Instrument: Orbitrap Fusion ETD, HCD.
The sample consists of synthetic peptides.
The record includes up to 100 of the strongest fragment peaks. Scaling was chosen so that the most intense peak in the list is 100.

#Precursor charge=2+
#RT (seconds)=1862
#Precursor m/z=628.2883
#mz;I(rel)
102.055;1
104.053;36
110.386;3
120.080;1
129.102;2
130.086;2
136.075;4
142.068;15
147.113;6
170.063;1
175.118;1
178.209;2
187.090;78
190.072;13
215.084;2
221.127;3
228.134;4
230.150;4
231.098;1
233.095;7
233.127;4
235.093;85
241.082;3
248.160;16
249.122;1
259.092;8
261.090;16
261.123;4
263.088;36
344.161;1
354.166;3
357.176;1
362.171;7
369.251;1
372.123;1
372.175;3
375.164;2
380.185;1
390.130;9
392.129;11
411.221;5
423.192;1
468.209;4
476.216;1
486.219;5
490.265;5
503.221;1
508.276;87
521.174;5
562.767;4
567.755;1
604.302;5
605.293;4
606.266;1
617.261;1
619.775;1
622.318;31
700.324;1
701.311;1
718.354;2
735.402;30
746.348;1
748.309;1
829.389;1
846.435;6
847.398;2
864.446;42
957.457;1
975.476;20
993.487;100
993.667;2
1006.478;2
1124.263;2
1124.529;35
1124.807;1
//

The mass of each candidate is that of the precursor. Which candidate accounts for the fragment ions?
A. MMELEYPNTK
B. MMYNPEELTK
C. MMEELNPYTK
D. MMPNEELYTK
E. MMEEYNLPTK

It is C, MMEELNPYTK. Matched ions (b and y): 9 for A, 6 for B, 13 for C, 7 for D and 10 for E.

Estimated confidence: very high
Annotated peaks: 147.113 y1; 248.160 y2; 411.221 y3; 508.276 y4; 622.318 y5; 735.402 y6; 864.446 y7; 993.487 y8; 1124.529 y9; 562.767 y9++; 263.088 b2; 392.129 b3; 521.174 b4; 129.102 y1-H2O; 130.086 y1-NH3; 230.150 y2-H2O; 490.265 y4-H2O; 604.302 y5-H2O; 605.293 y5-NH3; 846.435 y7-H2O; 975.476 y8-H2O; 235.093 a2; 619.775 p-NH3++; 228.134 int. LN; 231.098 int. EE-CO; 233.095 int. ME-CO; 233.127 int. PY-CO; 241.082 int. EE-H2O; 259.092 int. EE; 261.090 int. ME; 261.123 int. PY; 344.161 int. PYT-H2O; 354.166 int. EEL-H2O; 357.176 int. ELN; 362.171 int. PYT; 372.123 int. MEE-H2O; 372.175 int. EEL; 375.164 int. NPY; 390.130 int. MEE; 476.216 int. NPYT; 486.219 int. EELN; 503.221 int. MEEL; 102.055 imm. E; 104.053 imm. M; 136.075 imm. Y